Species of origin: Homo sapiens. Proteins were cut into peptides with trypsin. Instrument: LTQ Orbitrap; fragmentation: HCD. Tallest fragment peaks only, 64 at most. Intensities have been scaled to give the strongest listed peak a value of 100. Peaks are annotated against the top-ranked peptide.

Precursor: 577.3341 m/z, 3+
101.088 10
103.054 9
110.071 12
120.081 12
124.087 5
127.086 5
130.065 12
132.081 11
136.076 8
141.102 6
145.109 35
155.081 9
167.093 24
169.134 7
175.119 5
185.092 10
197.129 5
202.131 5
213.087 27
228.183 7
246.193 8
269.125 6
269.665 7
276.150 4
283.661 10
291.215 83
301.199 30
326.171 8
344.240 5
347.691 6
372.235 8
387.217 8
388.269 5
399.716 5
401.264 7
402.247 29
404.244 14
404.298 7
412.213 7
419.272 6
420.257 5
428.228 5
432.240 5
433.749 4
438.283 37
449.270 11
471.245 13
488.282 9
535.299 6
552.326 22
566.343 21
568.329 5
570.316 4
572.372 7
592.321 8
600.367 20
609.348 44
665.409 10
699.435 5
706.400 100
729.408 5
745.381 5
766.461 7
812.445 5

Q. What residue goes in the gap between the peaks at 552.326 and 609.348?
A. The peaks are 57.022 apart, matching glycine (G) with residue mass 57.021.

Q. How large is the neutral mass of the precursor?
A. The calculation (m/z − 1.00728) × 3 returns 1728.980 Da.

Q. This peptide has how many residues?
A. Length: 13 residues.

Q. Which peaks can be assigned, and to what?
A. 291.215 is y(1) +K[+144.1021], 438.283 is y(2) +F, 552.326 is y(3) +N, 609.348 is y(4) +G, 706.400 is y(5) +P, 404.244 is b(2) +MK[+144.1021], 600.367 is b(4) +PV, 812.445 is b(6) +PD, 535.299 is y(3)-17, 592.321 is y(4)-17, 387.217 is b(2)-17, 572.372 is a(4), 127.086 is int. PG-28, 155.081 is int. PG, 169.134 is int. PV-28, 185.092 is int. PD-28, 197.129 is int. PV, 213.087 is int. PD, 269.125 is int. PGN, 326.171 is int. PDL, 120.081 is imm. F, 145.109 is tag ion

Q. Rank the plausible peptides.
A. MK[+144.1021]PVPDLVPGNFK[+144.1021], secure, 99%